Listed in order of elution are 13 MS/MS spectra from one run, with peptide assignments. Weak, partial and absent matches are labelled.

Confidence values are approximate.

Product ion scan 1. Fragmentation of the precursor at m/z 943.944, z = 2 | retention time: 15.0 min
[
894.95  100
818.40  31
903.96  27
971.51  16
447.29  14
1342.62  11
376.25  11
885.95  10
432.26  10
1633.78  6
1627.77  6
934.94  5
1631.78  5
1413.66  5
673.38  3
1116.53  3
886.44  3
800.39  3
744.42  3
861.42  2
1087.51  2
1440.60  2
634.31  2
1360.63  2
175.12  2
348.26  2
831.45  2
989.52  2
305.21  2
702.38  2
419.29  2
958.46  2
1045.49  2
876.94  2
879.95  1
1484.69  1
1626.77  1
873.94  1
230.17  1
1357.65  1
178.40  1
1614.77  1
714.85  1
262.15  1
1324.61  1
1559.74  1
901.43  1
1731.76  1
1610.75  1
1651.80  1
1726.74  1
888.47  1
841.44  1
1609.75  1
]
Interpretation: [TMTpro]-AAPEASGT[Phospho]PSSDAVSR
Chance of being right: 80%
Competing matches: [TMTpro]-AAPEASGTPS[Phospho]SDAVSR, probability 15%
Too few site-determining ions to place the modification firmly.
Protein: Coronin-1A (CORO1A, P31146)
Assignments (best match):
y1	175.12
y2	262.15
intact tag	305.21
a1	348.26
b1	376.25
a2	419.29
y4	432.26
b2	447.29
y6	634.31
b4	673.38
b5	744.42
y8-H2O	800.39
y8	818.40
b6	831.45
b7	888.47
precursor-H3PO4^2	894.95
y9-H3PO4	901.43
precursor-H2O^2	934.94
y10-H3PO4	958.46
b8-H3PO4	971.51
y11-H3PO4	1045.49
y12-H3PO4	1116.53
y14-H3PO4	1342.62
b12-H3PO4	1357.65
y15-H3PO4	1413.66
y14	1440.60

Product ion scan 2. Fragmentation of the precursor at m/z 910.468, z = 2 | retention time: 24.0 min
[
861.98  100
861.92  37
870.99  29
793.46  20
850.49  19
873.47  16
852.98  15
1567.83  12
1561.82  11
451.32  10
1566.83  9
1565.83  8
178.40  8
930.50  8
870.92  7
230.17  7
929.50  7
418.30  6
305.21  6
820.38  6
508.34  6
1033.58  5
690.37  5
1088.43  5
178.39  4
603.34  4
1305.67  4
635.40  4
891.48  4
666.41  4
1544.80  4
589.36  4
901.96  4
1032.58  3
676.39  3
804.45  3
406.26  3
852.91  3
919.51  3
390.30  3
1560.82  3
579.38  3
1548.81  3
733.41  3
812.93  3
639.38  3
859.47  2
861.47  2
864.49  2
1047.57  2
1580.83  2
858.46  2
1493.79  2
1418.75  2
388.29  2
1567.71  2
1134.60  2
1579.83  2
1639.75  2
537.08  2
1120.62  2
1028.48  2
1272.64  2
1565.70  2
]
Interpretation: [TMTpro]-TQS[Phospho]SPAAPGGMK[TMTpro]
Chance of being right: 45%
Competing matches: [TMTpro]-TQSS[Phospho]PAAPGGMK[TMTpro], probability 45%
Too few site-determining ions to place the modification firmly.
Protein: Histone deacetylase 5 (HDAC5, Q9UQL6)
Assignments (best match):
intact tag	305.21
b1	406.26
y1	451.32
b3-H3PO4	603.34
y3	639.38
b4-H3PO4	690.37
y5	793.46
b6-H3PO4	858.46
b6-H3PO4 M+1	859.47
precursor-H3PO4^2	861.47
y6	864.49
b7-H3PO4	929.50
b7-H3PO4 M+1	930.50
y8	1032.58

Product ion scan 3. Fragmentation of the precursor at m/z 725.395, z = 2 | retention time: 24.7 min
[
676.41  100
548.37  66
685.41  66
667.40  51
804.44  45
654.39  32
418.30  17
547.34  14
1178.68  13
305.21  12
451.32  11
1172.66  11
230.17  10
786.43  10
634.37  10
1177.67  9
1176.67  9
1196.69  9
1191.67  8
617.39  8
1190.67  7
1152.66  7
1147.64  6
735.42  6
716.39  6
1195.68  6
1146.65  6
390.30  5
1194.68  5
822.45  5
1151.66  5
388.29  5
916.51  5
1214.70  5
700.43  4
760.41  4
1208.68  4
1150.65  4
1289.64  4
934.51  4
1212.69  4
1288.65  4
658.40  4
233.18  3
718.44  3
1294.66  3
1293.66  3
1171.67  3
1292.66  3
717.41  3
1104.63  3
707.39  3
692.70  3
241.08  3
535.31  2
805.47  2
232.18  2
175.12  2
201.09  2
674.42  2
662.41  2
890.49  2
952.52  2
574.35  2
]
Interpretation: [TMTpro]-LESTS[Phospho]PK[TMTpro]
Chance of being right: 90%
Competing matches: [TMTpro]-IESTS[Phospho]PK[TMTpro], probability 5%
The I/L forms fit the peaks equally well.
Formula: C48[13C]14H107N10[15N]4O22P | Monoisotopic mass: 1448.7773 Da | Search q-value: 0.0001 | Stretches of unproven order: none
Assignments (best match):
intact tag	305.21
a1	390.30
b1	418.30
y1	451.32
b2	547.34
y2	548.37
y3-H3PO4	617.39
b3	634.37
precursor-H3PO4^2	676.41
precursor-H2O^2	716.39
b4-H2O	717.41
y4-H3PO4	718.44
b4	735.42
b5-H3PO4	804.44
y5-H3PO4	805.47
y6-H3PO4	934.51

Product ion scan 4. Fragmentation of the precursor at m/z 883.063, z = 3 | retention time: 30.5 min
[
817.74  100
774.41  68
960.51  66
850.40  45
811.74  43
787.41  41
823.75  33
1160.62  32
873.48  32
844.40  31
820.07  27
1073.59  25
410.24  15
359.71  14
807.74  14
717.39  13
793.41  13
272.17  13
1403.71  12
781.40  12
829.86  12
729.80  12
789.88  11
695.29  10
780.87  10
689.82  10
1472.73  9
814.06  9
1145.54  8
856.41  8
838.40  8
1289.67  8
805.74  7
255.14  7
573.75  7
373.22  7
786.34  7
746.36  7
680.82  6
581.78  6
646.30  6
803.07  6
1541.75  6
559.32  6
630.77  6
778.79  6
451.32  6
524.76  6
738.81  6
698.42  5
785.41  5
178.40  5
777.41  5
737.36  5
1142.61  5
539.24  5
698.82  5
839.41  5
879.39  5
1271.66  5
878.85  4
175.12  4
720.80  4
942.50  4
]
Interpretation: [TMTpro]-RTSS[Phospho]TC[Carbamidomethyl]S[Phospho]NESLSVGGTSVTPR
Chance of being right: 60%
Competing matches: [TMTpro]-RTS[Phospho]STC[Carbamidomethyl]S[Phospho]NESLSVGGTSVTPR, probability 25%; [TMTpro]-RT[Phospho]SSTC[Carbamidomethyl]S[Phospho]NESLSVGGTSVTPR, probability 10%
Too few site-determining ions to place the modification firmly.
Protein: TBC1 domain family member 4 (TBC1D4, O60343)
Assignments (best match):
y1	175.12
y2-NH3	255.14
y2	272.17
b4-H3PO4^2	359.71
y3	373.22
b5-H3PO4^2	410.24
b6^2	539.24
y5	559.32
b7-H3PO4^2	573.75
b8-H3PO4^2	630.77
b9-H3PO4^2	695.29
y7	717.39
b10-H3PO4^2	738.81
y8	774.41
b10-H2O^2	778.79
precursor-H3PO4^3	850.40
y9	873.48
b12-H2O^2	878.85
y10-H2O	942.50
y10	960.51
y11	1073.59
y12-H2O	1142.61
y12	1160.62
y13-H2O	1271.66
y13	1289.67
y14	1403.71
y15-H3PO4	1472.73

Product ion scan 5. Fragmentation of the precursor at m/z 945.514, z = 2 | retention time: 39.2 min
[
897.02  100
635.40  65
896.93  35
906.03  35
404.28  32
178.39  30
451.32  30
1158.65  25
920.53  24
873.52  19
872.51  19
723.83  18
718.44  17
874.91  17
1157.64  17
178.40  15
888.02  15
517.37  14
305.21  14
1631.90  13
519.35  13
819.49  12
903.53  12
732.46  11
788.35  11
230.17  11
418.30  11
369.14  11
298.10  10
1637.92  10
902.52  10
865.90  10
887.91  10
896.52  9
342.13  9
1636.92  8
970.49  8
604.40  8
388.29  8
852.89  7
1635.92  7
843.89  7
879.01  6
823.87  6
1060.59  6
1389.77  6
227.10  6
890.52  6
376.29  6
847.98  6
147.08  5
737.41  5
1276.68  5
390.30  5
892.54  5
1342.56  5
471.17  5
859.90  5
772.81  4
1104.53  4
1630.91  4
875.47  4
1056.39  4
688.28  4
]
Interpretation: [TMTpro]-VLSQSTPGT[Phospho]PSK[TMTpro]
Chance of being right: 99%
Competing matches: none found
Formula: C67[13C]14H139N16[15N]4O28P | Monoisotopic mass: 1889.0156 Da | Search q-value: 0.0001 | Protein: Protein lin-54 homolog (LIN54, Q6MZP7) | Stretches of unproven order: P7-T9, P10-S11
Assignments:
intact tag	305.21
a1	376.29
b1	404.28
y1	451.32
b2	517.37
b3	604.40
y3	635.40
y4-H3PO4	718.44
b4	732.46
b5	819.49
y6-H3PO4	872.51
y6-H3PO4 M+1	873.52
a6	892.54
precursor-H3PO4^2	896.52
b6-H2O	902.52
b6-H2O M+1	903.53
b6	920.53
y6	970.49
y8-H3PO4	1060.59
b9-H3PO4	1157.64

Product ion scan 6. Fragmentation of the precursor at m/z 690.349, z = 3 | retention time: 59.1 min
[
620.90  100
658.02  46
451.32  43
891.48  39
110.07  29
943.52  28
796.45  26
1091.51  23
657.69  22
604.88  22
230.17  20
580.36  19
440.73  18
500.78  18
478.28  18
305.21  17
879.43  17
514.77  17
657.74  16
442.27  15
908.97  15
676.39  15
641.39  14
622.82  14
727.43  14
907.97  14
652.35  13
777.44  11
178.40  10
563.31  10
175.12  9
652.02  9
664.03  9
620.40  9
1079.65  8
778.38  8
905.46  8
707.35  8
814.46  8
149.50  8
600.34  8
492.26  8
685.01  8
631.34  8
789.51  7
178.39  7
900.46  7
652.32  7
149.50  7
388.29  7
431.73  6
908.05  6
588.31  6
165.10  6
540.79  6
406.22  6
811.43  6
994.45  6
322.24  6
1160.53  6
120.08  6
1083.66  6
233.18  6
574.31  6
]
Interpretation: [TMTpro]-NGSLTNHFS[Phospho]FEK[TMTpro]
Chance of being right: 99%
Competing matches: none found
Formula: C77[13C]14H140N19[15N]4O29P | Monoisotopic mass: 2068.0276 Da | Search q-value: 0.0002 | Protein: Trifunctional purine biosynthetic protein adenosine-3 (GART, P22102) | Stretches of unproven order: N1-S3
Assignments:
immonium H	110.07
immonium F	120.08
intact tag	305.21
y1	451.32
b7^2	514.77
y6-H3PO4^2	540.79
b3	563.31
y2	580.36
b8^2	588.31
b9-H3PO4^2	622.82
precursor-H3PO4^3	657.69
precursor-H3PO4^3 M+1	658.02
b4	676.39
y3	727.43
b5	777.44
y4-H3PO4	796.45
b6	891.48
y5-H3PO4	943.52

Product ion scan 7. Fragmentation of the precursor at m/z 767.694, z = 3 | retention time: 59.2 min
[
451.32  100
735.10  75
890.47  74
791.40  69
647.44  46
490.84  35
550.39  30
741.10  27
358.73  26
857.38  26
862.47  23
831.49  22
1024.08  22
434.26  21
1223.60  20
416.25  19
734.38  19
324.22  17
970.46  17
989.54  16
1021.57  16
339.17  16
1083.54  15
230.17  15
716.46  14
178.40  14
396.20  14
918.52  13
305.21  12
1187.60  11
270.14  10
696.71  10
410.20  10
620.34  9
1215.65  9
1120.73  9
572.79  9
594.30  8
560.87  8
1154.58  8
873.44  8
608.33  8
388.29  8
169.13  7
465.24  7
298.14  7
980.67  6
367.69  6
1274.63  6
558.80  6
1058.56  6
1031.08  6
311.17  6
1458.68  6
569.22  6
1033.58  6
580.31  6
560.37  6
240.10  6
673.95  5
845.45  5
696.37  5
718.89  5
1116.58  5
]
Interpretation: [TMTpro]-EWNGVVS[Phospho]ESDS[Phospho]PVK[TMTpro]
Chance of being right: 99%
Competing matches: none found
Formula: C82[13C]14H153N19[15N]4O37P2 | Monoisotopic mass: 2300.0624 Da | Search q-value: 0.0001 | Protein: DNA ligase 1 (LIG1, P18858) | Stretches of unproven order: S7-S11
Assignments:
intact tag	305.21
y3^2	324.22
y4-H3PO4^2	358.73
y5-H3PO4^2	416.25
b1	434.26
y1	451.32
y2	550.39
b2	620.34
y3	647.44
y4-H3PO4	716.46
b3	734.38
b4	791.40
y5-H3PO4	831.49
a5	862.47
b5-NH3	873.44
b5	890.47
y6-H3PO4	918.52
b6	989.54
b7-H3PO4	1058.56
b8-H3PO4	1187.60
b9-H3PO4	1274.63

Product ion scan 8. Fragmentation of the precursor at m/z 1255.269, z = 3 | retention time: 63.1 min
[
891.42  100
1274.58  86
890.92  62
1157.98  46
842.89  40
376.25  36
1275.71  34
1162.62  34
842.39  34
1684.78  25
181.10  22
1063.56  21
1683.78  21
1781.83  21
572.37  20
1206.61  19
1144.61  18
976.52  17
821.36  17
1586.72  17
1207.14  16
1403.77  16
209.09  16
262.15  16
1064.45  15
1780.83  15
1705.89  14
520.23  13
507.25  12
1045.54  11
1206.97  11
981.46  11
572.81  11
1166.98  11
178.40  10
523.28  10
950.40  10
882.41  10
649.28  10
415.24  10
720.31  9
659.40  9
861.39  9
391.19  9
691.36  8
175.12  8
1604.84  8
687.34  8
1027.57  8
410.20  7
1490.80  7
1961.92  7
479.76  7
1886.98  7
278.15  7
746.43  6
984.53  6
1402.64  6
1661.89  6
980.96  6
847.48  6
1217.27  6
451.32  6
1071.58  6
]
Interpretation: [TMTpro]-APVSSTESVIQSNTPT[Phospho]PPPSQPLNETAEEESR
Chance of being right: 98%
Competing matches: none found
Formula: C149[13C]7H253N40[15N]2O63P | Monoisotopic mass: 3762.7798 Da | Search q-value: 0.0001 | Protein: Echinoderm microtubule-associated protein-like 4 (EML4, Q9HC35) | Stretches of unproven order: P2-V3, P15-T16, P19-S20, P22-L23
Assignments:
y1	175.12
y2	262.15
b1	376.25
y3	391.19
PPSQ internal	410.20
PPPSQ internal	507.25
y4	520.23
b3	572.37
y5	649.28
b4	659.40
y6	720.31
b5	746.43
y7	821.36
y15^2	842.39
y15^2 M+1	842.89
b6	847.48
y16-NH3^2	882.41
y16^2	890.92
y16^2 M+1	891.42
y8	950.40
b7	976.52
y18-H3PO4^2	980.96
y18-H3PO4^2 M+1	981.46
b8-H2O	1045.54
b8	1063.56
y9	1064.45
b9-H2O	1144.61
b9	1162.62
y11	1274.58
b10	1275.71
y12	1402.64
b11	1403.77
b12	1490.80
y14	1586.72
b13	1604.84
y15	1683.78
y15 M+1	1684.78
b14	1705.89
y16	1780.83
y16 M+1	1781.83

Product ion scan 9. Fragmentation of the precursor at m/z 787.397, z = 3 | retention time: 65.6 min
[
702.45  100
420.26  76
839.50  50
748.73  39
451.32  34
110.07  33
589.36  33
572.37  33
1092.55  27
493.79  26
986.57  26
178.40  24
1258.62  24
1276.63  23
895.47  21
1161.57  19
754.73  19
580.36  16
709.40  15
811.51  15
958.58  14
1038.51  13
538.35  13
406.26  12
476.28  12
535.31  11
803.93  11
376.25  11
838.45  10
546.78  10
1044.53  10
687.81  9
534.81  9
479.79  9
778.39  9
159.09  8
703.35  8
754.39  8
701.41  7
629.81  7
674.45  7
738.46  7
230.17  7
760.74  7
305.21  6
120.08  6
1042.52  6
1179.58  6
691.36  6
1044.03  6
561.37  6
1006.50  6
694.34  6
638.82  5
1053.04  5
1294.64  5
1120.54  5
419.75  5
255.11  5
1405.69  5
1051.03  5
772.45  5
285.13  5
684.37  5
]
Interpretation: [TMTpro]-GNLLHFPSS[Phospho]QGEEEK[TMTpro]
Chance of being right: 90%
Competing matches: [TMTpro]-GNLLHFPS[Phospho]SQGEEEK[TMTpro], probability 10%
Too few site-determining ions to place the modification firmly.
Formula: C88[13C]14H161N22[15N]4O35P | Monoisotopic mass: 2359.1706 Da | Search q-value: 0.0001 | Protein: TP53-binding protein 1 (TP53BP1, Q12888) | Stretches of unproven order: G1-N2, P7-Q10
Assignments (best match):
immonium H	110.07
immonium F	120.08
HF internal	285.13
intact tag	305.21
b5^2	420.26
y1	451.32
b2	476.28
b6^2	493.79
y7-H3PO4^2	546.78
a3	561.37
y2	580.36
b3	589.36
y9-H3PO4^2	638.82
a4	674.45
b10-H3PO4^2	684.37
y9^2	687.81
b4	702.45
y3	709.40
precursor-H3PO4^3	754.73
a5	811.51
y4	838.45
b5	839.50
y5	895.47
a6	958.58
b6	986.57
y6-NH3	1006.50
y7-H3PO4	1092.55
y8-H3PO4	1179.58
y9-H3PO4	1276.63

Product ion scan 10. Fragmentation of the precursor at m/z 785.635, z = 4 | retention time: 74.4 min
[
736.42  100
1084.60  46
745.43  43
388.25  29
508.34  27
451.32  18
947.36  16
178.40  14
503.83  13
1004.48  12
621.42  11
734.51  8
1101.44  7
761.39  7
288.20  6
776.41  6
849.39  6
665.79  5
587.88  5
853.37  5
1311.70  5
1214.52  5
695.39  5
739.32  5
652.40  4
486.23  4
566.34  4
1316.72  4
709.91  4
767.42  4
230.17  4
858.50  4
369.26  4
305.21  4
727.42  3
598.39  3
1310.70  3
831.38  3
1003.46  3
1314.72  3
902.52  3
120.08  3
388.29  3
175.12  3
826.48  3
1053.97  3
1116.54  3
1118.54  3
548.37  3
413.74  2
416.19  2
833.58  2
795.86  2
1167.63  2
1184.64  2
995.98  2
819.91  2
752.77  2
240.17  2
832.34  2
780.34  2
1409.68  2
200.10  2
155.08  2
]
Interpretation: [TMTpro]-T[Phospho]SGSDDPGIC[Carbamidomethyl]SNTDSTQAQVLLGK[TMTpro]
Chance of being right: 75%
Competing matches: [TMTpro]-TSGS[Phospho]DDPGIC[Carbamidomethyl]SNTDSTQAQVLLGK[TMTpro], probability 5%; [TMTpro]-TS[Phospho]GSDDPGIC[Carbamidomethyl]SNTDSTQAQVLLGK[TMTpro], probability 5%
Too few site-determining ions to place the modification firmly.
Protein: EH domain-binding protein 1 (EHBP1, Q8NDI1)
Assignments (best match):
intact tag	305.21
y1	451.32
b1	486.23
y2	508.34
y3	621.42
y4	734.51
b5	832.34
y5	833.58
b6-H3PO4	849.39
b6	947.36
b8-H3PO4	1003.46
b8	1101.44
b9-H3PO4	1116.54
b9	1214.52

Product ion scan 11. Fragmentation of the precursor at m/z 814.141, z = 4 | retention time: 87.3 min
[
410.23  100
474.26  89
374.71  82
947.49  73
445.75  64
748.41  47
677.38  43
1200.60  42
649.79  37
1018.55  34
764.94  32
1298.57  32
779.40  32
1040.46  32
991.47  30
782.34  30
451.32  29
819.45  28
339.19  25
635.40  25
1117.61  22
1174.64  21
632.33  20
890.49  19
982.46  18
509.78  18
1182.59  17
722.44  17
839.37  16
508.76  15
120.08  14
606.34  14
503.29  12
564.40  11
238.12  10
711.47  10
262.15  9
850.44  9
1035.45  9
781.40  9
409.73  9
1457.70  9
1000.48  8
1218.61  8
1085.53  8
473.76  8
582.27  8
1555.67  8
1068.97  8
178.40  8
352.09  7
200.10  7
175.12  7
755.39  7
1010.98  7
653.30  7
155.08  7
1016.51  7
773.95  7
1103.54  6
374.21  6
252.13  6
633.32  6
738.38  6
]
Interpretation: [TMTpro]-ETAAAAAGAVGPPGSWGAEPSS[Phospho]PAFEQLSR
Chance of being right: 98%
Competing matches: none found
Formula: C133[13C]7H215N36[15N]2O49P | Monoisotopic mass: 3252.5413 Da | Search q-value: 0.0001 | Protein: Histone-lysine N-methyltransferase 2D (KMT2D, O14686) | Stretches of unproven order: E1-A3, G8-A9, P12-W16, G17-E19, P20-P23, Q27-L28
Assignments:
immonium F	120.08
GP internal	155.08
y1	175.12
AAG internal	200.10
GPP internal	252.13
y2	262.15
PSS[Phospho] internal	352.09
y4	503.29
y9-H3PO4^2	508.76
PPGSWG internal	582.27
b3	606.34
y5	632.33
y11^2	649.79
b4	677.38
b5	748.41
y6	779.40
b6	819.45
y7	850.44
b7	890.49
y19-H3PO4^2	991.47
y9-H3PO4	1016.51
b9	1018.55
y19^2	1040.46
y20^2	1068.97
y10-H3PO4	1103.54
b10	1117.61
b11	1174.64
y11-H3PO4	1200.60
y11	1298.57
y14-H3PO4	1457.70
y14	1555.67

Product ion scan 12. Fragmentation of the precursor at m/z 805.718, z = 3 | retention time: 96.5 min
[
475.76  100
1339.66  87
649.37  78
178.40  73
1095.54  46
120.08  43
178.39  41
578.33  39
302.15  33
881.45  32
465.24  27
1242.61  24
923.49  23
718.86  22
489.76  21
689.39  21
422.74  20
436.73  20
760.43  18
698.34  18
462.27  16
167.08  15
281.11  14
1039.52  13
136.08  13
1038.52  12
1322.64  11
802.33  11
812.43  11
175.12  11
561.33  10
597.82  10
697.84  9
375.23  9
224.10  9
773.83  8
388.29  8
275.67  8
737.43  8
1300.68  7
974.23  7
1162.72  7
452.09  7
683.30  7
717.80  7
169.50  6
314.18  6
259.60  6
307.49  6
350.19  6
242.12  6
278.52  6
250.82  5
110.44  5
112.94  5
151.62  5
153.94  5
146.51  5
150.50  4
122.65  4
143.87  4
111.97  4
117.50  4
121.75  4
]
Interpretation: [TMTpro]-C[Carbamidomethyl]IAYS[Phospho]PPFGDYAQVSSLR
Chance of being right: 99%
Competing matches: none found
Formula: C99[13C]7H161N24[15N]2O34PS | Monoisotopic mass: 2414.1302 Da | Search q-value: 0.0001 | Protein: Ribonucleoprotein PTB-binding 2 (RAVER2, Q9HCJ3) | Stretches of unproven order: S16-L17
Assignments:
immonium F	120.08
immonium Y	136.08
y1	175.12
PFG internal	302.15
y3	375.23
y4	462.27
b1	465.24
y5	561.33
b2	578.33
b3	649.37
y6	689.39
y13^2	718.86
y7	760.43
b4	812.43
b5-H3PO4	881.45
y8	923.49
y9	1038.52
y9 M+1	1039.52
y10	1095.54
y11	1242.61
y12-NH3	1322.64
y12	1339.66

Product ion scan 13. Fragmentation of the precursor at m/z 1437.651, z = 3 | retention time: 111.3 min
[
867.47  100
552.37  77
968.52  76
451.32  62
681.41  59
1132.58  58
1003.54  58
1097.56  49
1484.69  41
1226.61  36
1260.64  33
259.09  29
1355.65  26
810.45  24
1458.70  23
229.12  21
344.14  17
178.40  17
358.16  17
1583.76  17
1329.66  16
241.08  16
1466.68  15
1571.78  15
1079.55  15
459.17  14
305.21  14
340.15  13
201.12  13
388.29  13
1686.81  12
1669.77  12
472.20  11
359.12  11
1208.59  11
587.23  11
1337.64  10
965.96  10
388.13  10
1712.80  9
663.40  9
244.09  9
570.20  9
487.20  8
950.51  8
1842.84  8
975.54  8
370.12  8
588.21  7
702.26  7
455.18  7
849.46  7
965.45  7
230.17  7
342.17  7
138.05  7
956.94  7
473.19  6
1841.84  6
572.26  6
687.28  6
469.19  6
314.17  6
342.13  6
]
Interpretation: [Acetyl]-ADIDNK[TMTpro]EQS[Phospho]ELDQDLDDVEEVEEEETGEETK[TMTpro]
Chance of being right: 99%
Competing matches: none found
Formula: C162[13C]14H279N38[15N]4O80P | Monoisotopic mass: 4309.9143 Da | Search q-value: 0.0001 | Protein: Nucleosome assembly protein 1-like 1 (NAP1L1, P55209) | Stretches of unproven order: A1-I3, D4-K6, S9-L11, D12-V18
Assignments:
DI-CO internal	201.12
DI internal	229.12
EE-H2O internal	241.08
DQ internal	244.09
EE internal	259.09
intact tag	305.21
a3	314.17
ELD-H2O internal	340.15
b3	342.17
DID internal	344.14
ELD internal	358.16
DQD internal	359.12
EEE-H2O internal	370.12
EEE internal	388.13
y1	451.32
DLDD internal	459.17
LDQD internal	472.20
DVEE internal	473.19
EEVE internal	487.20
y2	552.37
y3-H2O	663.40
y3	681.41
y4	810.45
y5-H2O	849.46
y5	867.47
y6-H2O	950.51
b14-H3PO4^2	965.45
b14-H3PO4^2 M+1	965.96
y6	968.52
a6	975.54
b6	1003.54
y7-H2O	1079.55
y7	1097.56
b7	1132.58
y8-H2O	1208.59
y8	1226.61
b8	1260.64
b9-H3PO4	1329.66
y9-H2O	1337.64
y9	1355.65
b10-H3PO4	1458.70
y10-H2O	1466.68
y10	1484.69
b11-H3PO4	1571.78
y11	1583.76
b11	1669.77
b12-H3PO4	1686.81
y12	1712.80
y13	1841.84
y13 M+1	1842.84

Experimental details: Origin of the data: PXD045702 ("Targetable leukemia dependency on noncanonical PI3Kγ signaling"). The sample derives from Homo sapiens. Urea lysis, reduction/alkylation, LysC/trypsin digestion, TMTpro-18plex labelling, Fe-NTA phosphopeptide enrichment (mini-phos), StageTip desalting; nanoLC on Accucore C18 column, Orbitrap Fusion Lumos with FAIMSpro, high-resolution MS2. Sample details: extract: phosphopeptide enrichment (Fe-NTA). enzyme=trypsin. Note that the data were acquired on Orbitrap Fusion Lumos with HCD fragmentation.